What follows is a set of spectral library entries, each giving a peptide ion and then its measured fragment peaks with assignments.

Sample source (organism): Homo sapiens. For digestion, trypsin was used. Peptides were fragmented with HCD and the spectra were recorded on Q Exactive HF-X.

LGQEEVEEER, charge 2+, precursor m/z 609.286
101.07 : 21 immonium Q | 130.82 : 15 | 143.72 : 18 | 226.00 : 99 | 226.03 : 100
249.16 : 23 | 270.11 : 18 | 288.12 : 19 | 404.31 : 19 | 449.95 : 15
505.49 : 17 | 515.23 : 39 y8-18(2+) | 562.24 : 46 y4 | 572.88 : 34 | 615.49 : 20
661.31 : 45 y5 | 790.35 : 42 y6 | 919.40 : 45 y7 | 1104.49 : 38 y9
Estimated probability: 0.99